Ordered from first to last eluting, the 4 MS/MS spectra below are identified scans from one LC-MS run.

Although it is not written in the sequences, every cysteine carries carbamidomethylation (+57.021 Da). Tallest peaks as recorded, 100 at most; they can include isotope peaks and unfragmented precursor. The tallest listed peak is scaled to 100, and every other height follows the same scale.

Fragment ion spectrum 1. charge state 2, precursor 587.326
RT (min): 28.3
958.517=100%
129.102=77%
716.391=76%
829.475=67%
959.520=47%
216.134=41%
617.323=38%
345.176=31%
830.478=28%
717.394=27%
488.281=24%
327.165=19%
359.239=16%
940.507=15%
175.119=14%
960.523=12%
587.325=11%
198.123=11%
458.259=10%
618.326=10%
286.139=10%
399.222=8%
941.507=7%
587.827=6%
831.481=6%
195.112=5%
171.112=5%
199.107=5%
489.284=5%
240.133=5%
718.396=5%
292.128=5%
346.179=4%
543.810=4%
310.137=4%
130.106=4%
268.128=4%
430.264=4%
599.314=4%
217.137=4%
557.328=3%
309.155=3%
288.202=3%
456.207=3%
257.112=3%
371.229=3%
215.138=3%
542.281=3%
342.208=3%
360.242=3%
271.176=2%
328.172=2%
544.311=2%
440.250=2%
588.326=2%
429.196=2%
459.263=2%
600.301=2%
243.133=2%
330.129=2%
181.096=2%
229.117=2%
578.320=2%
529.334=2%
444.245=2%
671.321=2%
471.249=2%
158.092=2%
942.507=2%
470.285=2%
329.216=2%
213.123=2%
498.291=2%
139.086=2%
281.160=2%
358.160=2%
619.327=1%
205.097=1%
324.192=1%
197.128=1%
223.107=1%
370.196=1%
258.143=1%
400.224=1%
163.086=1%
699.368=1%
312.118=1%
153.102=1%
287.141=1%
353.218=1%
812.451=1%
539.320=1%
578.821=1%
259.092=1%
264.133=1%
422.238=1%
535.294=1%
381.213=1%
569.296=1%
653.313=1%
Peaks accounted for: 158.09 = y1-NH3, 175.12 = y1, 198.12 = b2-H2O, 199.11 = b2-NH3, 215.14 = internal EI-CO, 216.13 = b2, 217.14 = b2 13C, 229.12 = internal VE, 240.13 = internal KE-H2O, 243.13 = internal EI, 258.14 = internal KE, 259.09 = internal EE, 271.18 = y2-NH3, 288.20 = y2, 312.12 = internal EEA-H2O, 327.17 = b3-H2O, 328.17 = b3-H2O 13C, 330.13 = internal EEA, 345.18 = b3, 346.18 = b3 13C, 353.22 = internal KEI-H2O, 358.16 = internal VEE, 359.24 = y3, 360.24 = y3 13C, 371.23 = internal KEI, 429.20 = internal VEEA, 430.26 = a4, 440.25 = b4-H2O, 458.26 = b4, 459.26 = b4 13C, 488.28 = y4, 489.28 = y4 13C, 529.33 = a5, 535.29 = y9-NH3++, 539.32 = b5-H2O, 543.81 = y9++, 544.31 = y9++ 13C, 557.33 = b5, 578.32 = precursor-H2O++, 578.82 = precursor-H2O++ 13C, 587.33 = precursor++, 587.83 = precursor++ 13C, 588.33 = precursor++ 13C2, 599.31 = y5-H2O, 600.30 = y5-NH3, 617.32 = y5, 618.33 = y5 13C, 619.33 = y5 13C2, 699.37 = y6-NH3, 716.39 = y6, 717.39 = y6 13C, 718.40 = y6 13C2, 812.45 = y7-NH3, 829.48 = y7, 830.48 = y7 13C, 831.48 = y7 13C2, 940.51 = y8-H2O, 941.51 = y8-H2O 13C, 942.51 = y8-H2O 13C2, 958.52 = y8, 959.52 = y8 13C, 960.52 = y8 13C2
Peptide: SKEIVEEAIR [99%]
Organism: Homo sapiens
Residues whose order the peaks leave open: none

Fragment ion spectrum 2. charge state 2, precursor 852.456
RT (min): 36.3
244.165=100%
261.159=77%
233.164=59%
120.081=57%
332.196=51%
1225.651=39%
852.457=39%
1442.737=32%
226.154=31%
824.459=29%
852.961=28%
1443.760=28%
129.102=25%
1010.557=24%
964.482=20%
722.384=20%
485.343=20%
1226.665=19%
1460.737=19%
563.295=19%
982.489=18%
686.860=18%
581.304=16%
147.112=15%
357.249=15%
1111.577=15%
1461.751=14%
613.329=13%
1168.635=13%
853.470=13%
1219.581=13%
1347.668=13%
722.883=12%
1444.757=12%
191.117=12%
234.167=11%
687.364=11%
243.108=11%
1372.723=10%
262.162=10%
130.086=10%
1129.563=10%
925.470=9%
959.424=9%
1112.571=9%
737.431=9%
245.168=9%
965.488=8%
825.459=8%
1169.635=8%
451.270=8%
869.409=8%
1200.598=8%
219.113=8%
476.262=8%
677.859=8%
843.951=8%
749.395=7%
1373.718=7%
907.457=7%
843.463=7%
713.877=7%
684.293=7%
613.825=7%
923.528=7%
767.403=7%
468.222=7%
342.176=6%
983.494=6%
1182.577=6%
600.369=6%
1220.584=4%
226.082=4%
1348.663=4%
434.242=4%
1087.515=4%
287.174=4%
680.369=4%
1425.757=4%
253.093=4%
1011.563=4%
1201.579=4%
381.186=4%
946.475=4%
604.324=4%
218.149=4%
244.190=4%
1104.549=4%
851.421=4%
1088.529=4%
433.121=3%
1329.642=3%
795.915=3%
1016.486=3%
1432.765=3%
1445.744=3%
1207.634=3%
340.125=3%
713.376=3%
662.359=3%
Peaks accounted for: 120.08 = imm(F), 129.10 = y1-H2O, 130.09 = y1-NH3, 147.11 = y1, 191.12 = internal FA-CO, 219.11 = internal FA, 226.15 = y2-H2O, 233.16 = a2, 234.17 = a2 13C, 244.17 = y2, 245.17 = y2 13C, 253.09 = internal HD, 261.16 = b2, 262.16 = b2 13C, 332.20 = b3, 340.13 = internal SHD, 357.25 = y3, 381.19 = internal HDK, 468.22 = internal SHDK, 485.34 = y4, 600.37 = y5, 604.32 = y12-H2O++, 613.33 = y12++, 613.83 = y12++ 13C, 677.86 = y13-H2O++, 686.86 = y13++, 687.36 = y13++ 13C, 713.38 = y14-H2O++, 713.88 = y14-NH3++, 722.38 = y14++, 722.88 = y14++ 13C, 737.43 = y6, 795.92 = y15++, 824.46 = y7, 825.46 = y7 13C, 843.46 = precursor-H2O++, 843.95 = precursor-NH3++, 852.46 = precursor++, 852.96 = precursor++ 13C, 853.47 = precursor++ 13C2, 923.53 = y8, 1010.56 = y9, 1011.56 = y9 13C, 1104.55 = b11, 1168.64 = y11, 1169.64 = y11 13C, 1207.63 = y12-H2O, 1219.58 = b12, 1220.58 = b12 13C, 1225.65 = y12, 1226.67 = y12 13C, 1329.64 = b13-H2O, 1347.67 = b13, 1348.66 = b13 13C, 1372.72 = y13, 1373.72 = y13 13C, 1425.76 = y14-H2O, 1442.74 = b14-H2O, 1443.76 = y14, 1444.76 = y14 13C, 1460.74 = b14, 1461.75 = b14 13C
Peptide: LFAFGGTSVSHDKLPK [99%]
Organism: Homo sapiens
Residues whose order the peaks leave open: G6-T7

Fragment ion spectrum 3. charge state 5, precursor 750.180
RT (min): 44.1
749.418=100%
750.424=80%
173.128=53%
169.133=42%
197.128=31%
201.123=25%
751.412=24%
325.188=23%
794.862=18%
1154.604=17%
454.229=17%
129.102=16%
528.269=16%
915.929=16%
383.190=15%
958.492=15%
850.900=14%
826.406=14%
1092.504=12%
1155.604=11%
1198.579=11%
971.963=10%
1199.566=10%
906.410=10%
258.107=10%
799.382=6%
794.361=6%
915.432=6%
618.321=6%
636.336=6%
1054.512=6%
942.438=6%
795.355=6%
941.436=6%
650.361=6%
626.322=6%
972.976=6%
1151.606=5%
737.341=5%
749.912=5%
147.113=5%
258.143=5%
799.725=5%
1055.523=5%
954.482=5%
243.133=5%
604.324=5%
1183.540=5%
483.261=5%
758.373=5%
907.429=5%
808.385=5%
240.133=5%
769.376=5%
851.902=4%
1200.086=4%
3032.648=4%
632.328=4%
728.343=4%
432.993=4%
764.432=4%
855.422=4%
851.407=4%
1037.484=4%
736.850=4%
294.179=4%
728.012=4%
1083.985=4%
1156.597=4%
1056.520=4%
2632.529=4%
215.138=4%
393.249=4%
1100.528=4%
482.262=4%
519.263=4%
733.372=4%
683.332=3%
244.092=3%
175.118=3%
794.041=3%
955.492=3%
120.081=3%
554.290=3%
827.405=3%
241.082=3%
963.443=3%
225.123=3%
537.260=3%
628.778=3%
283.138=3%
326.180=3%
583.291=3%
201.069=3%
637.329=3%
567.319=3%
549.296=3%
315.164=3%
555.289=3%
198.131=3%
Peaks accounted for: 129.10 = y1-H2O, 147.11 = y1, 169.13 = internal PV-CO, 173.13 = a2, 197.13 = internal PV, 198.13 = internal PV 13C, 201.12 = b2, 215.14 = internal EI-CO, 225.12 = internal EI-H2O, 243.13 = internal EI, 258.11 = internal QE, 258.14 = y2-H2O, 294.18 = internal PVP, 325.19 = internal PVQ, 393.25 = internal PVPV, 454.23 = internal PVQE, 483.26 = b6-H2O, 519.26 = b11-H2O++, 528.27 = b11++, 554.29 = b7-H2O, 555.29 = b7-H2O 13C, 626.32 = b13++, 632.33 = y5, 683.33 = b8-H2O, 736.85 = y13++, 769.38 = y6, 794.36 = y14++, 794.86 = y14++ 13C, 799.38 = y21+++, 808.39 = y7-H2O, 826.41 = y7, 827.41 = y7 13C, 850.90 = y15++, 851.41 = y15++ 13C, 851.90 = y15++ 13C2, 906.41 = y16-H2O++, 915.43 = y16++, 915.93 = y16++ 13C, 941.44 = y8, 942.44 = y8 13C, 958.49 = b10, 963.44 = y17-NH3++, 971.96 = y17++, 1037.48 = y9-NH3, 1054.51 = y9, 1055.52 = y9 13C, 1056.52 = y9 13C2, 1100.53 = y19++, 1154.60 = b12, 1155.60 = b12 13C, 1183.54 = y10, 1198.58 = y21++
Peptide: TVSAAAAEKEPVPVPVQEIEIDSTTELDGHQEVEK with an M+1 precursor [90%]
Organism: Homo sapiens
Residues whose order the peaks leave open: T1-V2, S3-E10, P15-V16, Q17-E18, S23-T25, Q31-E34

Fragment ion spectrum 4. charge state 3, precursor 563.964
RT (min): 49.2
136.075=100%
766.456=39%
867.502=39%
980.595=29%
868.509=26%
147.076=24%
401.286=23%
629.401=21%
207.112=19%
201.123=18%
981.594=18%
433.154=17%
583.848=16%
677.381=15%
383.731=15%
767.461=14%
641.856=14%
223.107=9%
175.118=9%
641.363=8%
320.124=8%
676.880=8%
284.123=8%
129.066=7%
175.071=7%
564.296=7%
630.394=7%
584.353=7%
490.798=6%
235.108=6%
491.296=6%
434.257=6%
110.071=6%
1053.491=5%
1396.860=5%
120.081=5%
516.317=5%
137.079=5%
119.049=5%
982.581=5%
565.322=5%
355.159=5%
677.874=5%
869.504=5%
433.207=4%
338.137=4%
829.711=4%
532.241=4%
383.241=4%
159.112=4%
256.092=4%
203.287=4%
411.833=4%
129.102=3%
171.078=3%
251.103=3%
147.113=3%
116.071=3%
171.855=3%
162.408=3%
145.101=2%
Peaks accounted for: 110.07 = imm(H), 136.08 = imm(Y), 137.08 = imm(Y) 13C, 147.08 = a2, 175.07 = b2, 175.12 = y1, 207.11 = internal YA-CO, 223.11 = internal SY-CO, 235.11 = internal YA, 251.10 = internal SY, 320.12 = b3-H2O, 338.14 = b3, 383.73 = y6++, 401.29 = y3, 434.26 = y7++, 490.80 = y8++, 491.30 = y8++ 13C, 516.32 = y4, 583.85 = y10++, 584.35 = y10++ 13C, 629.40 = y5, 641.36 = y11++, 676.88 = y12++, 766.46 = y6, 767.46 = y6 13C, 867.50 = y7, 868.51 = y7 13C, 980.60 = y8, 981.59 = y8 13C
Peptide: SSYADSVLTHLN[Deamidated]LLR [99%]
Organism: Homo sapiens
Residues whose order the peaks leave open: S6-V7

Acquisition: The sample was sourced from Homo sapiens. The digesting enzyme was trypsin. These are HCD spectra.